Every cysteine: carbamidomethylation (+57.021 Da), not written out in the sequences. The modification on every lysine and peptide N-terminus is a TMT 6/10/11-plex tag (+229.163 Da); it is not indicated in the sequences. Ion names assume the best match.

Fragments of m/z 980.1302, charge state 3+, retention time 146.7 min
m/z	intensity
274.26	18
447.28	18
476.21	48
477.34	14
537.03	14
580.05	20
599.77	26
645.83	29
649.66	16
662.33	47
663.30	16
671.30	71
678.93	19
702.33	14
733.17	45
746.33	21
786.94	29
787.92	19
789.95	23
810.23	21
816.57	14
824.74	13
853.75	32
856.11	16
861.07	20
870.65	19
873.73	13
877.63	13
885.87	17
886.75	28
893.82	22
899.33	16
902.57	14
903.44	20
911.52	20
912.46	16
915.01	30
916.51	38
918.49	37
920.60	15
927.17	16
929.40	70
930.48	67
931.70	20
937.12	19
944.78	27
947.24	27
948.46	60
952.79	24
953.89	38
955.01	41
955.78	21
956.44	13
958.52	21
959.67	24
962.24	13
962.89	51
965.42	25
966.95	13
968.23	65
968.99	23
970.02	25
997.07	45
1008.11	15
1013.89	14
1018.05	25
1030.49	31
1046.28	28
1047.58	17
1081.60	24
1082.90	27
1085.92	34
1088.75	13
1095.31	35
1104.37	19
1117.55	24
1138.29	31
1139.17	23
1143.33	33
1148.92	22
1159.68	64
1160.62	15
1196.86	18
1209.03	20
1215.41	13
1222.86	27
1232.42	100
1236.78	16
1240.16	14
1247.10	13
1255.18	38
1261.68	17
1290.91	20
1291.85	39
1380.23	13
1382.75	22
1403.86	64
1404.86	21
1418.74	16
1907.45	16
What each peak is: 274.26 y2 +VR; 476.21 y4 +SD; 662.33 y5 +W; 733.17 y6 +A; 929.40 y8 +PV; 1030.49 y9 +T; 1117.55 y10 +S; 824.74 y15++; 947.24 y17++ +LM; 1104.37 y19++ +QW; 1046.28 b8; 1159.68 b9 +L; 1403.86 b11 +ML; 746.33 b12++ +S; 853.75 b14++ +DT; 955.01 b16++ +DS; 1382.75 b24++; 902.57 b15-H2O++; 911.52 b15++ or y8-H2O; 1232.42 y11 or b21++; 477.34 y4 13C; 663.30 y5 13C; 1160.62 b9 13C; 1404.86 b11 13C
First choice: GSDAGDQWLMLSDTDSTPVAWSDVR
Reliability: 99%
Modifications: only the fixed ones | Elemental formula: C123[13C]4H193N32[15N]O45S | Calculated mass: 2937.3654 Da | Share of listed intensity explained: 30% | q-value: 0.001 | Taxon: Paratrimastix pyriformis | Measured neutral mass: 2937.369 Da | Order not shown by the fragments: G1-D6, Q7-W8, D13-T14, P18-V19, S22-D23

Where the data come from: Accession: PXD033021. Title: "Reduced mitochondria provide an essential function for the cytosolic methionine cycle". The sample was obtained from Paratrimastix pyriformis. Recorded for this sample: material: cells; tmt channels: differential centrifugation subcellular fractions (LOPIT). Protease for the digest: trypsin. How were the spectra acquired? On Orbitrap Fusion, using CID. Fragments were measured at unit resolution, so match them within 0.5 m/z.